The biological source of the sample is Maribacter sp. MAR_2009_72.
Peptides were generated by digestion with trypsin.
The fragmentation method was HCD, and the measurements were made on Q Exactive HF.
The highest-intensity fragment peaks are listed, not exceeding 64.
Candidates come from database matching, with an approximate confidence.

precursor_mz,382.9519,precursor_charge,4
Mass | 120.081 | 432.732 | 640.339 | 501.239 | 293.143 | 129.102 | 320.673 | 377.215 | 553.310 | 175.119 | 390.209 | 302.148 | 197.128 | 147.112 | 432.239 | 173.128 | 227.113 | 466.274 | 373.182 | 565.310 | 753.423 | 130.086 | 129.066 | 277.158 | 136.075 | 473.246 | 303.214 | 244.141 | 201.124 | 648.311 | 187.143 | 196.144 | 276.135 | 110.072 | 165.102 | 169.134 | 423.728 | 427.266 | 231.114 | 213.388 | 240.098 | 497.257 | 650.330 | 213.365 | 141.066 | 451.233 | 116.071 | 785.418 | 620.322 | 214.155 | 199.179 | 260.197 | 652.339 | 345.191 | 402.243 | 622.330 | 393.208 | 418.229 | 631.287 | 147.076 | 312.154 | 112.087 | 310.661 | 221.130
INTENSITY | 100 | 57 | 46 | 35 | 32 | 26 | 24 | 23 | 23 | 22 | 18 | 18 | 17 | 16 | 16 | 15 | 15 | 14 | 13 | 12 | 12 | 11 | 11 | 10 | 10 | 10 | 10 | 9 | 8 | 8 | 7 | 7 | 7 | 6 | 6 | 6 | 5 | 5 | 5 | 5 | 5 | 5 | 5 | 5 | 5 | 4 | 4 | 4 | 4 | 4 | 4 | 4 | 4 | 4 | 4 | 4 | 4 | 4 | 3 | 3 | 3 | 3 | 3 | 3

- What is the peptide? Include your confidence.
  SREQFQLSSYKR
P(correct): 99%

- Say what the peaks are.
  120.081: imm F, 432.732: y7-NH3²⁺, 640.339: y5, 501.239: b4, 320.673: y5²⁺, 377.215: y6²⁺, 553.310: y4, 175.119: y1, 432.239: y7-H2O²⁺, 173.128: internal LS-CO, 227.113: b2-NH3, 466.274: y3, 373.182: b3, 753.423: y6, 277.158: y4²⁺, 136.075: imm Y, 473.246: a4, 303.214: y2, 244.141: b2, 201.124: internal LS, 648.311: b5, 276.135: internal QF, 345.191: a3, 622.330: y5-H2O, 631.287: b5-NH3, 112.087: imm R-NH3